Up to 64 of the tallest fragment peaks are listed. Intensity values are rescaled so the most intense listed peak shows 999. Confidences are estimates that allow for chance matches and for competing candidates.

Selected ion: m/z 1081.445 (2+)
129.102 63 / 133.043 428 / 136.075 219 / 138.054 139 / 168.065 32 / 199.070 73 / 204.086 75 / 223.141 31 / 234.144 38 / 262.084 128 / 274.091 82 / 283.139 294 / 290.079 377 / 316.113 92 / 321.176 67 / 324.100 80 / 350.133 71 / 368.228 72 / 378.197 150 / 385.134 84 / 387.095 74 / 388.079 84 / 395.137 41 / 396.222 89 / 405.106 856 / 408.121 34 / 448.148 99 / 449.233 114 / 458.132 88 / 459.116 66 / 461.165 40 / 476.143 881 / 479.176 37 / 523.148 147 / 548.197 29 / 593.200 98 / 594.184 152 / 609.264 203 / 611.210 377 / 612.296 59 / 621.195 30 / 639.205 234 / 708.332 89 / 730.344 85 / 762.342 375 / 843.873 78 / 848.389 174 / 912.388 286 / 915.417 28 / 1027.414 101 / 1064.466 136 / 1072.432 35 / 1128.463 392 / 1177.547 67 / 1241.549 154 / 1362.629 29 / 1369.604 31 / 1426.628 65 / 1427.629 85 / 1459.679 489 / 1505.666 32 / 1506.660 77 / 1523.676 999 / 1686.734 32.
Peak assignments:
234.144  y2 +SK
321.176  y3 +S
378.197  y4 +G
449.233  y5 +A
609.264  y6 +C[Carbamidomethyl]
708.332  y7 +V
912.388  y9 +GM[Oxidation]
1027.414  y10 +D
1128.463  y11 +T
1241.549  y12 +I
1369.604  y13 +Q
1426.628  y14 +G
1523.676  y15 +P
762.342  y15^2+
1686.734  y16 +Y
843.873  y16^2+
290.079  b2 +C[Carbamidomethyl]E
405.106  b3 +D
476.143  b4 +A
639.205  b5 +Y
129.102  y1-H2O
848.389  y9-CH4SO
1064.466  y11-CH4SO
1177.547  y12-CH4SO
1362.629  y14-CH4SO
1459.679  y15-CH4SO
1505.666  y15-H2O
1506.660  y15-NH3
730.344  y15-CH4SO^2+
387.095  b3-H2O
458.132  b4-H2O
621.195  b5-H2O
133.043  a1
262.084  a2
448.148  a4
611.210  a5
1072.432  parent-H2O^2+
283.139  int(PGQ)
316.113  int(EDA)
350.133  int(DAY)
396.222  int(PGQI)
479.176  int(EDAY)
612.296  int(PGQITD)
136.075  Imm-Y
1427.629  y14 M+1
Top hit: C[Carbamidomethyl]EDAYPGQITDGM[Oxidation]VC[Carbamidomethyl]AGSSK
Est. probability: 99%
Formula: C86H136N24O35S3
Intensity explained: 86%
Protein: Kallikrein-8 (KLK8, O60259)
Species: Homo sapiens
Measured neutral mass: 2160.875 Da
Order taken from the database: C1-E2, G12-M13, S19-K20

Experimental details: Organism(s): Homo sapiens. The proteins had been digested by trypsin. Acquired with HCD fragmentation.